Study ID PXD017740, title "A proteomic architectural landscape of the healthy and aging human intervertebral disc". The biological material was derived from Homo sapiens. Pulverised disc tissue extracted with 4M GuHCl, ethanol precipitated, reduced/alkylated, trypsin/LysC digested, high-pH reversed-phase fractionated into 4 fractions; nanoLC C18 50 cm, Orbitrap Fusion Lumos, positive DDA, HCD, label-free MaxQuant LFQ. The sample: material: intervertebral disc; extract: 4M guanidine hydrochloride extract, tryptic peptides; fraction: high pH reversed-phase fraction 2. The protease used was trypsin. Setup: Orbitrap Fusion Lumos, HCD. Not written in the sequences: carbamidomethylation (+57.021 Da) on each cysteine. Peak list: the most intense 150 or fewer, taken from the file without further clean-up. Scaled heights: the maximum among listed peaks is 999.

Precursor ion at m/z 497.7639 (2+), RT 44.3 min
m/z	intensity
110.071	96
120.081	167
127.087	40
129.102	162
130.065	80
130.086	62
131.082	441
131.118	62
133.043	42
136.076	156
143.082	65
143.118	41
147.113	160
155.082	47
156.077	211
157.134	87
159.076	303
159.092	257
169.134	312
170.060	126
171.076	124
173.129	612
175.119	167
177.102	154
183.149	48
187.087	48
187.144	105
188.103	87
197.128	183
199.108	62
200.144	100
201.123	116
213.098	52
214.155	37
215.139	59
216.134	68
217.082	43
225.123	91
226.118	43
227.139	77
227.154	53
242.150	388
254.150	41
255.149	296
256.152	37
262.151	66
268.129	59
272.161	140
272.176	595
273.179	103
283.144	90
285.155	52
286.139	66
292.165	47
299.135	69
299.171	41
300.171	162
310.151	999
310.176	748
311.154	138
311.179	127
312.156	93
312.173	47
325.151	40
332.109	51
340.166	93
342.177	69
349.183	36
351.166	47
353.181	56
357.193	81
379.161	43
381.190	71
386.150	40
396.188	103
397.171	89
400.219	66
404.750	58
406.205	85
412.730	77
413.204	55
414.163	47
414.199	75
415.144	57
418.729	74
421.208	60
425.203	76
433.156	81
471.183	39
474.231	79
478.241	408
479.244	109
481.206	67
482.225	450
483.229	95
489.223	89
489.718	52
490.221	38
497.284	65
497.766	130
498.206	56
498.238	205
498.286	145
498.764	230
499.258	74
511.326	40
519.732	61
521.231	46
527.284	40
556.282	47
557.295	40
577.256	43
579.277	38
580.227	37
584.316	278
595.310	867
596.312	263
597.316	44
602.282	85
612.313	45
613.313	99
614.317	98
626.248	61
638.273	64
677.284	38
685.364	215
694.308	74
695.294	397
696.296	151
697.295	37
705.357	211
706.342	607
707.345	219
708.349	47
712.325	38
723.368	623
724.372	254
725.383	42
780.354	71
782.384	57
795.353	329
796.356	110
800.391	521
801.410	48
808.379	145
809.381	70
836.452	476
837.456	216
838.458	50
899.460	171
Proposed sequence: SAIQLGN(deam)YK, probability 99%
PTMs: deamidation on N7; Molecular formula: C44H71N11O15; Monoisotopic mass: 993.5131 Da; Precursor mass error: +0.1 ppm; Share of listed intensity explained: 34%; Cleavages seen: 7 of 8; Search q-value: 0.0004; Protein's organism: Homo sapiens; Precursor neutral mass: 993.513 Da; Residues the ladder does not order: S1-A2
Fragment ions:
129.102 → y1-H2O+
130.086 → y1-NH3+
131.082 → a2+
136.076 → immonium Y
147.113 → y1+
159.076 → b2+
254.150 → b3-H2O+
272.161 → b3+
286.139 → internal-LGN(deam)
292.165 → y2-H2O+
299.171 → internal-QLG
310.176 → y2+
311.179 → y2+ 13C
400.219 → b4+
414.199 → internal-QLGN(deam)
418.729 → y7++
425.203 → y3+
482.225 → y4+
483.229 → y4+ 13C
497.766 → prec++
595.310 → y5+
596.312 → y5+ 13C
597.316 → y5+ 13C2
706.342 → y6-NH3+
707.345 → y6-NH3+ 13C
708.349 → y6-NH3+ 13C2
723.368 → y6+
724.372 → y6+ 13C
836.452 → y7+
837.456 → y7+ 13C
838.458 → y7+ 13C2